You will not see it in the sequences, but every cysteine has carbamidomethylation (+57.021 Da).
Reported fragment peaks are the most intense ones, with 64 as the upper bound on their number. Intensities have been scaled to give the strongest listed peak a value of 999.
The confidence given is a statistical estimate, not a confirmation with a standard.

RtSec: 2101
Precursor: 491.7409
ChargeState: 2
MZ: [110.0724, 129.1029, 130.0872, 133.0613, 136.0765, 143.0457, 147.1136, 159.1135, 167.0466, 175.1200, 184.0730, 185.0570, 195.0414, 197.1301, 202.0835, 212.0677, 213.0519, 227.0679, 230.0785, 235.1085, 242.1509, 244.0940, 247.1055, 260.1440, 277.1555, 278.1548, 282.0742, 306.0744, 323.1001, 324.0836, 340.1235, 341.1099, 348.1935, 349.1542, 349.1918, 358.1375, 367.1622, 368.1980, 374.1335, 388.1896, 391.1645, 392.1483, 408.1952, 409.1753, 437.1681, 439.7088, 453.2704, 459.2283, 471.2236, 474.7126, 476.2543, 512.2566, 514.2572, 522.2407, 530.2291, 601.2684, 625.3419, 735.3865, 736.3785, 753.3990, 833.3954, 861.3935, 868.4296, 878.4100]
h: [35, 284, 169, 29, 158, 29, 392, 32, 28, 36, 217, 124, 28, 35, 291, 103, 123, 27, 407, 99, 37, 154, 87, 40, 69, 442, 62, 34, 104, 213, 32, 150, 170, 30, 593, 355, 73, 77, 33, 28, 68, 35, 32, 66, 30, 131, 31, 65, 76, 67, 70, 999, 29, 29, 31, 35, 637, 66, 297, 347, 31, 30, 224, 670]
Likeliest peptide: NDQIYAMK (prob. 99%)
PTMs: none | Chemical formula: C42H67N11O14S | Calculated monoisotopic mass: 981.4590 Da | Error: +8.4 ppm | Share of listed intensity explained: 71% | Cleavages seen: 7 of 7 | Protein match: Protein kinase C zeta type (PRKCZ, Q05513) | Location: 274-281 | Neutral mass: 981.467 Da | Order not fixed by the main ion series: none
Explained peaks: 129.10 = y1-H2O, 130.09 = y1-NH3, 136.08 = Y immonium, 147.11 = y1, 202.08 = a2, 212.07 = b2-H2O, 213.05 = b2-NH3, 230.08 = b2, 235.11 = int(YA), 242.15 = int(QI), 244.09 = int(DQ), 260.14 = y2-H2O, 277.16 = int(IY), 278.15 = y2, 340.12 = b3-H2O, 341.11 = b3-NH3, 348.19 = int(IYA), 349.19 = y3, 358.14 = b3, 471.22 = b4, 476.25 = int(QIYA), 512.26 = y4, 625.34 = y5, 736.38 = y6-NH3, 753.40 = y6, 868.43 = y7

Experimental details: The sample originates from Homo sapiens. Protease: trypsin. The experiment used HCD for fragmentation.